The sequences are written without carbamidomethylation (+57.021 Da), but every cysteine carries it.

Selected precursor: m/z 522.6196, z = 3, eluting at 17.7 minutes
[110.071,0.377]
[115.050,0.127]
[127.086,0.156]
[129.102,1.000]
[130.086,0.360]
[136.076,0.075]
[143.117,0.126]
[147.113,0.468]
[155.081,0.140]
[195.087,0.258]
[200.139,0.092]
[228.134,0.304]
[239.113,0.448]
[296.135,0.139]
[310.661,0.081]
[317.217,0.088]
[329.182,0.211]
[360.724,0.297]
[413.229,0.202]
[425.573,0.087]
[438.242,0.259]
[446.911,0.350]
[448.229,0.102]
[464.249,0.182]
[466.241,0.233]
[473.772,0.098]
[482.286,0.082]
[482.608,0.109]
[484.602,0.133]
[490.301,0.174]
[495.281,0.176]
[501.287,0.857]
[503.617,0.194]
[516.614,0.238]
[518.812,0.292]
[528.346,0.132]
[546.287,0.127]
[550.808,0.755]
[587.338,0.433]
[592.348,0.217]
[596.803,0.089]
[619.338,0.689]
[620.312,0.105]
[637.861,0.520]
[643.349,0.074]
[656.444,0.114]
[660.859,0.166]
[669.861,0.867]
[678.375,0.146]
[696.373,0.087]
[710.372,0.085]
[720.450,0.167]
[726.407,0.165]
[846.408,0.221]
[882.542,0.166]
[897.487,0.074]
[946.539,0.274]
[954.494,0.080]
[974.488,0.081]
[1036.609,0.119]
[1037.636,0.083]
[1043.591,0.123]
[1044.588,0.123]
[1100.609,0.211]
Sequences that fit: {"GGITHGPPEKKM(ox)GIK": 0.99}
PTMs: oxidation on M12
Intensity explained: 86%
Bonds covered: 11 of 14
Species: Homo sapiens
Ion assignments: H immonium = 110.071, b2 = 115.050, int(GP-28) = 127.086, y1-18 = 129.102, y1-17 = 130.086, y1 = 147.113, int(GP) = 155.081, int(HG) = 195.087, a3 = 200.139, b3 = 228.134, int(TH) = 239.113, int(THG) = 296.135, b7^2 = 310.661, y3 = 317.217, b4 = 329.182, y6^2 = 360.724, a5 = 438.242, y12^3 = 446.911, b5-18 = 448.229, y4 = 464.249, b5 = 466.241, y8^2 = 473.772, y13^3 = 484.602, prec-64^3 = 501.287, prec-18^3 = 516.614, y10-64^2 = 518.812, y5-64 = 528.346, y10^2 = 550.808, y11-64^2 = 587.338, y5 = 592.348, y11^2 = 619.338, b7 = 620.312, y12-64^2 = 637.861, y6-64 = 656.444, y12-18^2 = 660.859, y12^2 = 669.861, b14^2 = 710.372, y6 = 720.450, y13^2 = 726.407, b9 = 846.408, y8-64 = 882.542, y8 = 946.539, y10-64 = 1036.609, y9 = 1043.591, y9+i = 1044.588, y10 = 1100.609

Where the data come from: Sample source (organism): Homo sapiens. Spectra were acquired by HCD fragmentation.